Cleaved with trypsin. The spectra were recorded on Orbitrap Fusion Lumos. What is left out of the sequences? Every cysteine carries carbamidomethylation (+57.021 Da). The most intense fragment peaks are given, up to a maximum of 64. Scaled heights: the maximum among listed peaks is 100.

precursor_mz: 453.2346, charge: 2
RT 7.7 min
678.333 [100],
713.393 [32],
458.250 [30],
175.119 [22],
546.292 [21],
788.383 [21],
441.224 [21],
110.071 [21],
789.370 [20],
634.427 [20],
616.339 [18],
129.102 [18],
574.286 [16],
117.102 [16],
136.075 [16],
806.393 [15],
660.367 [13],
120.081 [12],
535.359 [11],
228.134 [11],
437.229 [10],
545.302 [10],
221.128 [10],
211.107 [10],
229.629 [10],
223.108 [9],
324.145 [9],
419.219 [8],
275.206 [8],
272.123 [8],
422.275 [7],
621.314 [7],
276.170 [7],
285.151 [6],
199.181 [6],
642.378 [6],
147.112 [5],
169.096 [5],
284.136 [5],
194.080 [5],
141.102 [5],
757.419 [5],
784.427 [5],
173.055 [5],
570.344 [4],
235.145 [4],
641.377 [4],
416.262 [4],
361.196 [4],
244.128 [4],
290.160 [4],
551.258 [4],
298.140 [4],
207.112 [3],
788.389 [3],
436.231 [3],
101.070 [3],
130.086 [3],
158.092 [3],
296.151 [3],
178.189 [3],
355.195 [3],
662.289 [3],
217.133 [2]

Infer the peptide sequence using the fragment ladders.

In neutral form, the 2+ precursor at m/z 453.2346 has a mass of 904.455 Da.

The y series goes from the C-terminus, and its starting value is water plus a proton (19.018):
y1 175.119: +156.101 = R
y2 361.196: +186.077 = W
y3 458.250: +97.054 = P
y4 621.314: +163.064 = Y
y5 678.333: +57.019 = G
y6 806.393: +128.060 = Q
From the last y ion up to MH+: 99.07 = V

Peptide matched to the spectrum: VQGYPWR, computed mass 904.456 Da.

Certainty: confident, 99%
Peaks accounted for: 101.07 is imm Q | 136.08 is imm Y | 158.09 is y1-NH3 | 175.12 is y1 | 211.11 is b2-NH3 | 228.13 is b2 | 361.20 is y2 | 441.22 is y3-NH3 | 458.25 is y3 | 621.31 is y4 | 678.33 is y5 | 789.37 is y6-NH3 | 806.39 is y6